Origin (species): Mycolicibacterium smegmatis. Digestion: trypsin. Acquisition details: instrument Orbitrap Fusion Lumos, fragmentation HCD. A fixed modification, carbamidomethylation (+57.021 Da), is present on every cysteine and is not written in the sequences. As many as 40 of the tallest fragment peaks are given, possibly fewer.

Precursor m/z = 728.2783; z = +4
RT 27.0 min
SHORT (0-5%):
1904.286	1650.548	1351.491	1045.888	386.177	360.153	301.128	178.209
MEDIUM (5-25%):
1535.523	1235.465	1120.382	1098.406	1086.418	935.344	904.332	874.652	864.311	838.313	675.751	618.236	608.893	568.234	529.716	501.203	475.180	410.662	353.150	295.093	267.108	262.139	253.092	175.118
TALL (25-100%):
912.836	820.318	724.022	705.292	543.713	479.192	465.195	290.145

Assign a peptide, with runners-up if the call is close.
- NRDDGFDHEPFDDDHYDDHYDDR, 0.99

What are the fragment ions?
912.836 y14 2+, 820.318 b7, 543.713 b9 2+, 479.192 b8 2+, 290.145 y2, 705.292 b6, 724.022 prec-NH3 4+, 1098.406 y8, 1086.418 b9, 175.118 y1, 838.313 b14 2+, 501.203 b4, 935.344 y7, 618.236 y9 2+, 608.893 y14 3+, 864.311 y13 2+, 675.751 y10 2+, 568.234 y4, 475.180 int(PFDD), 1235.465 y9, 410.662 b7 2+, 353.150 b6 2+, 253.092 int(DH), 267.108 int(HE), 1045.888 b17 2+, 360.153 int(PFD), 386.177 b3, 301.128 int(HY)

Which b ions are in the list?
b3, b4, b6, b7, b8, b9, b14 and b17.

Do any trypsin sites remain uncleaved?
Missed after R2; count 1.

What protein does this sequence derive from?
LGFP repeat protein (MSMEG_2739, A0QVY4), residues 455 to 477.

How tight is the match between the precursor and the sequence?
Calc. m/z 728.2778, error +0.7 ppm.